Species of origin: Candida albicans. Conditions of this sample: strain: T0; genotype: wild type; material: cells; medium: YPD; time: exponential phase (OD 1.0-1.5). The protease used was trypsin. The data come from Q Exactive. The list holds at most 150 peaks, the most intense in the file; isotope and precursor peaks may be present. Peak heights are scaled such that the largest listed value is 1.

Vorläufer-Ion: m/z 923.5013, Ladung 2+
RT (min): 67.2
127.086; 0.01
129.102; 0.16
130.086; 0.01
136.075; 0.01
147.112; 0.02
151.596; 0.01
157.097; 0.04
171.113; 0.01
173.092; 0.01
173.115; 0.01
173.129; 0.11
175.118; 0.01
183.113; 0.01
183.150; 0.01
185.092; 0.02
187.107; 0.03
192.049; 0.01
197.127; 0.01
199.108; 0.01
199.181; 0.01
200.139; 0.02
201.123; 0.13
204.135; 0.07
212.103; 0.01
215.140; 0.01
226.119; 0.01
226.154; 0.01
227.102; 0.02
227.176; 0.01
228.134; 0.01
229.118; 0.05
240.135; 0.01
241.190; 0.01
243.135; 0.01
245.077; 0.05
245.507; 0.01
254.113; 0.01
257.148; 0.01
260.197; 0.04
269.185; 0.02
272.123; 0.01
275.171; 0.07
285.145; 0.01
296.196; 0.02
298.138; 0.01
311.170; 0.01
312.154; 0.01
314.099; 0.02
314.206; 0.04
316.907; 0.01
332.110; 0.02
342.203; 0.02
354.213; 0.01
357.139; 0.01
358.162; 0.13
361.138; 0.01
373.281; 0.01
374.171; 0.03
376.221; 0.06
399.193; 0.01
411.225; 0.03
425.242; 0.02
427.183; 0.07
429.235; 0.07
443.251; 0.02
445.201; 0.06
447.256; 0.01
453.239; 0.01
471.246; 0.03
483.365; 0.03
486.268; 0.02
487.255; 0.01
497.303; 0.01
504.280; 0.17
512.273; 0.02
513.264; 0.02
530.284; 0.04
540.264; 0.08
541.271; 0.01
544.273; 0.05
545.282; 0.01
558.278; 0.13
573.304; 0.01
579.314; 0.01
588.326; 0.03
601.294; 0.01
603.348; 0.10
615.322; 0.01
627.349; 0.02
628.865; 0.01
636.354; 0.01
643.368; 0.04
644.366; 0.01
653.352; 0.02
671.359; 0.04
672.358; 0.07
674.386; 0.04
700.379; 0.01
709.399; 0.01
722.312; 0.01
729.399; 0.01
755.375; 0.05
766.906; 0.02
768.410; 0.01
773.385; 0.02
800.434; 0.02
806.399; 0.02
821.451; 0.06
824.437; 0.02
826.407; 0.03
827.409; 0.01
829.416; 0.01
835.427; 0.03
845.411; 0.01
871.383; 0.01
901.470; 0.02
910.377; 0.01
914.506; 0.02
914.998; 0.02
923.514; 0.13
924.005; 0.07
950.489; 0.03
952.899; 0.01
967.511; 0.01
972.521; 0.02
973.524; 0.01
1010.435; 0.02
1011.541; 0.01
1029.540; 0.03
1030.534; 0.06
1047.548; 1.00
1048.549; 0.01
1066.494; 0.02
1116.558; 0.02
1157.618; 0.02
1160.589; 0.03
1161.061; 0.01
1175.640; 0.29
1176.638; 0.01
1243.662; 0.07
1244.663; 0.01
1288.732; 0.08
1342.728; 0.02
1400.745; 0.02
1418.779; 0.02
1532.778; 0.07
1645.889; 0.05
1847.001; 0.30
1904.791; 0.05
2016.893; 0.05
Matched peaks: none made
Top hit: none found
Precursor neutral mass: 1844.988 Da